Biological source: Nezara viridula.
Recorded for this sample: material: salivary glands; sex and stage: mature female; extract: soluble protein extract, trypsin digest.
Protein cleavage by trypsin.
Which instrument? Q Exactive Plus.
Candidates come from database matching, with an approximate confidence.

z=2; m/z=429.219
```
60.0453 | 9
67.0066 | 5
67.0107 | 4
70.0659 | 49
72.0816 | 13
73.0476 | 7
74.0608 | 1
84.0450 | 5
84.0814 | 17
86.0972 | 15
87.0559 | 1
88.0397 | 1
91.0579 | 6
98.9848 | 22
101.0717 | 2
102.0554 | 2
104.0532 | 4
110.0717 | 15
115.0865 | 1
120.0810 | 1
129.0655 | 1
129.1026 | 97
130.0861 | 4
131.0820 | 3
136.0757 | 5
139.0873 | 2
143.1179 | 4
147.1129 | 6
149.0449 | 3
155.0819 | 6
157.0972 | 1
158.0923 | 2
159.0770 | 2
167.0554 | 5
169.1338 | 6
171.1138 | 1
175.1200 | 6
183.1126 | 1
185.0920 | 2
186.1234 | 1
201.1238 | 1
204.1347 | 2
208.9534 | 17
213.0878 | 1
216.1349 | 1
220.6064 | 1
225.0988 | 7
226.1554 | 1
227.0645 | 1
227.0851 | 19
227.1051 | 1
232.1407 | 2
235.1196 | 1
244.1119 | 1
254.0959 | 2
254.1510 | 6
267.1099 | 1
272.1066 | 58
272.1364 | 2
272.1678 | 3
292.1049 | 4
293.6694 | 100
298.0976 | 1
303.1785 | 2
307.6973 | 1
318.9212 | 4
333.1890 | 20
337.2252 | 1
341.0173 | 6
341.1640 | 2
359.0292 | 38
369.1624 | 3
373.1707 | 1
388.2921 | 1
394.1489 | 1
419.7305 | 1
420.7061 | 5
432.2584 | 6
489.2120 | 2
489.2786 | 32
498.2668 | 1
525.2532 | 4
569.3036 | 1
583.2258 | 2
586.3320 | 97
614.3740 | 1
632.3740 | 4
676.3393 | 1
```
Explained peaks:
mz,ion
175.12,y1
232.14,y2
333.19,y3
432.26,y4
489.28,y5
586.33,y6
293.67,y6++
272.11,b2
369.16,b3
525.25,b5
158.09,y1-NH3
569.30,y6-NH3
254.10,b2-H2O
244.11,a2
341.16,a3
420.71,precursor-NH3++
129.10,internal GV-CO
131.08,internal TG-CO
155.08,internal PG
157.10,internal GV
159.08,internal TG
183.11,internal VT-H2O
201.12,internal VT
226.16,internal KP
254.15,internal PGV
70.07,imm. P
72.08,imm. V
74.06,imm. T
84.08,imm. K-NH3
Peptide call: C(pyrocam)KPGVTGR
Conf.: moderate